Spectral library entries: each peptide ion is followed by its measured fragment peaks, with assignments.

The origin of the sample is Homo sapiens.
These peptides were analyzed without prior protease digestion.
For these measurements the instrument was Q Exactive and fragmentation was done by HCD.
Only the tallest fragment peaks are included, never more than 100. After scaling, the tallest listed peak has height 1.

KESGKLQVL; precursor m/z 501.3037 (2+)
BEGIN PEAKS
70.066|0.25
72.082|0.49 (imm. V)
74.024|0.04
74.061|0.15
84.045|0.16 (imm. E-H2O)
84.081|0.74 (imm. K-NH3)
86.097|1.00 (imm. L/I)
101.071|0.09 (imm. Q)
101.108|0.07 (a1)
102.055|0.15 (imm. E)
102.092|0.05
104.071|0.11
110.072|0.11
116.071|0.07
118.087|0.10
122.082|0.12
129.102|0.90
132.102|0.38 (y1)
136.076|0.47
141.065|0.06
143.118|0.17
155.082|0.07
159.076|0.11
166.053|0.25
171.077|0.04
171.101|0.04
173.092|0.36
185.092|0.06
187.072|0.10
189.087|0.08
189.123|0.20
201.087|0.32
201.124|0.05
203.103|0.25
213.088|0.06
217.081|0.13
229.118|0.05
231.098|0.18
231.170|0.13 (y2)
233.150|0.04
235.144|0.08
240.134|0.19 (b2-H2O)
241.082|0.04
242.150|0.05
243.134|0.05
253.085|0.09
258.145|0.07 (b2)
260.113|0.05
267.108|0.05
277.086|0.07
293.645|0.04
302.169|0.06
341.218|0.05 (y3-H2O)
352.187|0.05
377.708|0.05 (b7-NH3²⁺)
380.239|0.05
386.230|0.04
393.177|0.10
402.199|0.04 (b4)
403.686|0.04
408.226|0.06
409.224|0.05
413.246|0.11
421.691|0.04
421.758|0.25
426.753|0.05 (b8-H2O²⁺)
427.243|0.09 (b8-NH3²⁺)
435.243|0.05
435.755|0.21 (b8²⁺)
437.216|0.05
444.756|0.04
486.772|0.06
492.287|0.12
492.792|0.25 (prec-NH3²⁺)
530.293|0.04 (b5)
576.276|0.04
586.286|0.04
613.369|0.08
637.306|0.04
640.272|0.07
641.321|0.05
650.282|0.08
685.358|0.06
689.292|0.04
701.319|0.07
707.386|0.06
734.383|0.08
742.401|0.04
743.428|0.04
744.460|0.18 (y7)
749.348|0.04
750.371|0.05
771.359|0.17
784.415|0.05
802.381|0.05
813.348|0.06
855.489|0.05 (y8-H2O)
870.364|0.07
872.495|0.06
873.501|0.17 (y8)
END PEAKS
How sure: confident

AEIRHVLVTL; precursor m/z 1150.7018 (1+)
BEGIN PEAKS
84.082|0.04
86.097|0.05 (imm. L/I)
97.067|0.02
97.073|0.04
105.626|0.03
122.081|0.02
127.818|0.02
127.833|0.02
127.840|0.09
127.848|0.38
127.858|0.46
127.959|0.11
127.969|0.15
129.102|0.08
147.102|0.12
183.066|0.02
201.088|0.04 (b2)
243.135|0.02
282.146|0.02
287.670|0.06
300.158|0.04
369.179|0.02
399.226|0.02
405.230|0.02
428.214|0.03
446.226|0.02
468.249|0.04
470.274|0.15 (b4)
495.222|0.02
496.314|0.07
520.315|0.04
582.260|0.03
590.310|0.06 (b5-NH3)
591.285|0.02
600.271|0.04
601.258|0.03
603.286|0.02
607.333|0.04 (b5)
611.311|0.02
612.272|0.04
613.270|0.05
617.349|0.10
619.281|0.02
629.311|0.02
630.285|0.04
681.435|0.05 (y6)
684.303|0.02
686.344|0.02
689.372|0.11 (b6-NH3)
693.367|0.02
695.308|0.04
706.407|0.03 (b6)
710.374|0.05
713.318|0.04
714.318|0.06
728.379|0.04
729.390|0.05
732.334|0.02
745.389|0.04
782.336|0.05
783.341|0.07
792.427|0.02
800.338|0.06
801.343|0.08
802.466|0.09 (b7-NH3)
809.452|0.05
818.354|0.02
819.362|0.04
819.498|0.02 (b7)
833.404|0.02
844.513|0.14
854.405|0.02
864.398|0.04
872.425|0.02
881.408|0.06
882.400|0.11
899.423|0.04
900.414|0.11
901.544|0.09 (b8-NH3)
905.525|0.04
908.529|0.02
917.417|0.02
918.570|0.07 (b8)
945.563|0.04
946.581|0.03
950.618|1.00 (y8)
975.581|0.03
983.472|0.04
1001.448|0.02
1002.600|0.03
1019.622|0.08 (b9)
1037.623|0.21
1039.619|0.23
1064.559|0.05
1065.554|0.15
1086.567|0.08
1106.675|0.08
1114.558|0.02
1132.671|0.07 (prec-H2O)
1133.682|0.18 (prec-NH3)
END PEAKS
How sure: probable

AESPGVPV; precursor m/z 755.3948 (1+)
BEGIN PEAKS
55.055|0.02
59.539|0.02
60.138|0.03
60.141|0.03
60.370|0.04
70.066|0.16 (imm. P)
72.081|0.18 (imm. V)
73.065|0.14
75.045|0.05
83.951|0.03
84.045|0.05 (imm. E-H2O)
84.081|0.13
86.097|0.27
89.060|0.14
97.073|0.05
101.072|0.07
102.056|0.05 (imm. E)
104.071|0.20
110.072|0.08
115.087|0.02
122.081|0.14
129.102|0.24
131.070|0.04
132.102|0.06
133.086|0.10
136.076|0.05
147.102|0.29
149.081|0.02
155.081|0.11
166.053|0.03
172.108|0.09
185.092|0.02
187.072|0.03
201.088|0.11 (b2)
203.103|0.07
215.139|0.88 (y2)
226.119|0.03
226.154|0.12
231.097|0.12
240.136|0.05
242.114|0.06 (int. SPG)
242.150|0.05
243.134|0.08
254.150|0.32 (int. PGV)
259.141|0.07
260.160|0.03
267.109|0.05
288.120|0.08 (b3)
306.146|0.02
313.187|0.15
323.171|0.03
325.187|0.17
341.182|0.20 (int. SPGV)
342.170|0.06
343.198|0.02
371.228|0.06 (y4)
377.182|0.11
408.224|0.26
412.220|0.06
420.807|0.06
424.222|0.03
436.217|0.11
442.191|0.11 (b5)
452.214|0.04
454.231|0.06
459.247|0.02
468.285|0.32 (y5)
477.803|0.05
478.242|0.03
486.784|0.09
493.327|0.16
495.258|0.07
496.248|0.05
504.247|0.02
505.247|0.06
513.267|0.27 (a6)
523.252|0.55 (b6-H2O)
533.799|0.15
534.302|0.09
535.851|0.65
536.352|0.35
541.262|1.00 (b6)
543.326|0.77
543.827|0.52
544.851|0.15
552.804|0.05
553.332|0.03
555.315|0.06 (y6)
560.795|0.07
561.293|0.08
561.796|0.10
562.299|0.12
562.815|0.06
563.801|0.03
566.259|0.03
585.316|0.27
585.818|0.20
624.460|0.05
679.344|0.06
738.525|0.02
END PEAKS
How sure: confident

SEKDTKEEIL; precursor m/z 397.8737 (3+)
BEGIN PEAKS
84.045|0.10 (imm. E-H2O)
84.081|0.19 (imm. K-NH3)
86.097|1.00 (imm. L/I)
90.056|0.03
101.071|0.05
102.055|0.10 (imm. E)
104.071|0.08
110.072|0.07
112.087|0.02
115.087|0.01
116.071|0.01
120.081|0.07
122.081|0.08
129.102|0.18
132.102|0.34 (y1)
136.076|0.11
161.092|0.03
166.052|0.03
173.093|0.02 (b3²⁺)
189.087|0.05 (a2)
195.113|0.03
197.128|0.02
201.126|0.05
212.139|0.01
213.087|0.02
215.139|0.03
217.082|0.04 (b2)
229.118|0.03
234.178|0.06
240.134|0.03
241.082|0.03
242.150|0.02
243.133|0.02
250.172|0.02
255.164|0.02
263.143|0.02
264.168|0.02
277.084|0.02
286.150|0.02
303.177|0.02
311.801|0.03
326.839|0.06
332.842|0.07
339.685|0.03
345.176|0.02 (b3)
345.841|0.02
354.202|0.02
354.535|0.02
355.200|0.02
361.204|0.14
370.536|0.05
376.154|0.02
376.540|0.35
384.225|0.03
392.720|0.04
414.247|0.04
434.236|0.02
436.726|0.01
443.245|0.02
447.192|0.02
448.238|0.04
448.734|0.04
450.724|0.05
457.241|0.16
460.204|0.03 (b4)
465.213|0.02 (b8-H2O²⁺)
468.719|0.02
473.719|0.02
474.216|0.05 (b8²⁺)
476.251|0.02
482.729|0.01
484.764|0.03
487.276|0.02
489.754|0.03
490.250|0.04
498.760|0.19
507.764|0.04
509.255|0.02
516.764|0.08
518.260|0.13
521.748|0.02 (b9-H2O²⁺)
525.280|0.04
530.759|0.06 (b9²⁺)
532.255|0.04
541.310|0.02
543.316|0.02
543.815|0.02
561.250|0.02 (b5)
578.274|0.02
584.260|0.02
638.362|0.02
672.325|0.03 (b6-NH3)
731.354|0.02
801.372|0.02 (b7-NH3)
826.466|0.02
835.397|0.06
844.441|0.03
900.445|0.02
947.429|0.02 (b8)
964.436|0.03
END PEAKS
How sure: probable
Competing matches: REKLQEEM[+15.9949]L [unlikely]